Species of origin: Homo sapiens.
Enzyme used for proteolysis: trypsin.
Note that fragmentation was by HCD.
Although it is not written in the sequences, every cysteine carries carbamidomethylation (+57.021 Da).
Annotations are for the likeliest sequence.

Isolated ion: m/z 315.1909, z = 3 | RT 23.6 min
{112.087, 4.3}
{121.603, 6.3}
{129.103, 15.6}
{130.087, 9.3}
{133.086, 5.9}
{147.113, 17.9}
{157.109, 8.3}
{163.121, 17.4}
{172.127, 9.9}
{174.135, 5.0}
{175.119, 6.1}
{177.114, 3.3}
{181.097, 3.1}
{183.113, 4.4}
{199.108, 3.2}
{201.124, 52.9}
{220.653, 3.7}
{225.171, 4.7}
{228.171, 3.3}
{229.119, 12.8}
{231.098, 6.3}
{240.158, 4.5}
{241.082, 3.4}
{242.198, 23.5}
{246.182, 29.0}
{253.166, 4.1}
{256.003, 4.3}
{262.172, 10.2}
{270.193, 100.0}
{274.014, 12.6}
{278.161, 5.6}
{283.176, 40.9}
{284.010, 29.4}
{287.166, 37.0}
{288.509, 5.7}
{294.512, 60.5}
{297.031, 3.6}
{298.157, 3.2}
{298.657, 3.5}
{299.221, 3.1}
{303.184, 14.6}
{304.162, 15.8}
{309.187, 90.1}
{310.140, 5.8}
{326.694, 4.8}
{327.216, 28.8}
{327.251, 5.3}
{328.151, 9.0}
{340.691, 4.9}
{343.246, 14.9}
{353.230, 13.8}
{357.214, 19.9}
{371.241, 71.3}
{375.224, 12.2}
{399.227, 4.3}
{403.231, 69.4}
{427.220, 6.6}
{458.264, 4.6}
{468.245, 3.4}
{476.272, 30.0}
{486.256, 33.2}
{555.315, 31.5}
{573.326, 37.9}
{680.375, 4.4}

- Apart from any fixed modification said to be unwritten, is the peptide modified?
  No, there is none to report.

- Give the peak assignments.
  - 112.087: Imm-R-NH3
- 129.103: y1-H2O
- 130.087: y1-NH3
- 147.113: y1
- 181.097: int(TP-H2O)
- 199.108: int(TP)
- 201.124: int(EV-CO)
- 228.171: y2-H2O
- 229.119: int(EV)
- 231.098: int(TE)
- 242.198: a2
- 246.182: y2
- 253.166: b2-NH3
- 270.193: b2
- 278.161: y5-H2O++
- 287.166: y5++
- 309.187: precursor-H2O+++
- 310.140: int(PTE-H2O)
- 328.151: int(PTE)
- 340.691: b6-H2O++
- 343.246: a3
- 353.230: b3-H2O
- 357.214: y3-H2O
- 371.241: b3
- 375.224: y3
- 399.227: b7++
- 427.220: int(PTEV)
- 458.264: y4-H2O
- 476.272: y4
- 555.315: y5-H2O
- 573.326: y5
- 680.375: b6-H2O

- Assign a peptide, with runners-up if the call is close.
  RLTPTEVK, probability 0.99